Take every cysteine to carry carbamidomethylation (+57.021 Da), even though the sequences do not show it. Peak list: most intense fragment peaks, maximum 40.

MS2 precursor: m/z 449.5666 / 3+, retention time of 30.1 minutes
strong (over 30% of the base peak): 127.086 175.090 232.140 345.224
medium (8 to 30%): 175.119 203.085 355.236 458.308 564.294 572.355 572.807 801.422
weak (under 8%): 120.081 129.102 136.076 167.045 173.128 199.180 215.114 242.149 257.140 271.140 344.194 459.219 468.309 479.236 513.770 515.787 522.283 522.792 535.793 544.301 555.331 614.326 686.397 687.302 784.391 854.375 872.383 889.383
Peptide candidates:
* AMTK[GG]DNNLLGR [0.99]
Formula: C54H95N19O19S
Share of listed intensity explained: 72%
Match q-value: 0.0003
Order not shown by the fragments: A1-M2
Peak assignments: 175.119 y1; 232.140 y2; 345.224 y3; 458.308 y4; 572.355 y5; 686.397 y6; 801.422 y7; 522.283 y8^2; 572.807 y9^2; 203.085 b2; 889.383 b7; 215.114 y2-17; 784.391 y7-17; 513.770 y8-17^2; 564.294 y9-17^2; 175.090 a2; 344.194 TK[GG] internal; 459.219 TK[GG]D internal; 522.792 y8^2+i

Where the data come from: Sample organism: Homo sapiens. Conditions of this sample: material: kidney cells; treatment: proteasome inhibitor MG132; dose: 1 mM; time: 16 hours; medium: SILAC DMEM with 10% dialyzed fetal bovine serum; extract: K-ε-GG ubiquitin remnant peptide enrichment; method: SILAC (heavy Arg10/Lys6 vs light), Orbitrap Elite; silac mix: ASB11 overexpression (heavy) vs empty vector (light). The proteins were cleaved with trypsin. Fragmentation was carried out by HCD.